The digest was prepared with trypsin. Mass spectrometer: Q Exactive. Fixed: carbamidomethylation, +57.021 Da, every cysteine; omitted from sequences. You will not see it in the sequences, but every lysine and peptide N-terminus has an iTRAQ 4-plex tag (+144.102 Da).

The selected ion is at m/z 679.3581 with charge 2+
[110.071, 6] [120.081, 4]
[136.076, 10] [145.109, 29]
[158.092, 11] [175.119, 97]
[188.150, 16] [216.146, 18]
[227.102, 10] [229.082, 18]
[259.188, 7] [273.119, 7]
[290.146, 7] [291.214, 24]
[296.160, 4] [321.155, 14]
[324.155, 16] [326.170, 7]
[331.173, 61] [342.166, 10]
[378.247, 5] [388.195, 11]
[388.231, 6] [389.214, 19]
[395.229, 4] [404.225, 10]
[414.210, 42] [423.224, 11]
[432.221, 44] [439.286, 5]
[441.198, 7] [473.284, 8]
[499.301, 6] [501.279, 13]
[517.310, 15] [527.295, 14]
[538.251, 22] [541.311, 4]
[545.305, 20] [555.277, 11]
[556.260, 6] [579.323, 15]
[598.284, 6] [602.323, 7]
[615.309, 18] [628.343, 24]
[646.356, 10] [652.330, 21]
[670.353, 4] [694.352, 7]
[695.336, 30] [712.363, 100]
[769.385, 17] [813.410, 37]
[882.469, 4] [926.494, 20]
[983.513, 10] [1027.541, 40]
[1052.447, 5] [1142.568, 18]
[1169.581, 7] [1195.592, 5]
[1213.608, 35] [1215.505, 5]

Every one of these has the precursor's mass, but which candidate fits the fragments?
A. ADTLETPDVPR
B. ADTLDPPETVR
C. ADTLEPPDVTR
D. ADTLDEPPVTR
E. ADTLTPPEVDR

Select E (ADTLTPPEVDR). How many b and y ions does each candidate match? 9 for A, 9 for B, 9 for C, 9 for D and 14 for E.

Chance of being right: 0.99
Peak labels: y6 712.363; y1 175.119; b2 331.173; b3 432.221; b3-18 414.210; y9 1027.541; y7 813.410; y6-17 695.336; whole tag 145.109; b5-18 628.343; int. PPEVD 538.251; b4 545.305; y8 926.494; y3 389.214; y10 1142.568; y5 615.309; b1 216.146; a1 188.150; int. PPE 324.155; a4 517.310; b4-18 527.295; y1-17 158.092; int. PPEV 423.224; int. PE 227.102; a3 404.225; b5 646.356; y2-17 273.119; y6-18 694.352; y2 290.146; int. PEVD 441.198; int. PEV 326.170; y5-17 598.284; precursor-18(2+) 670.353; int. TPP 296.160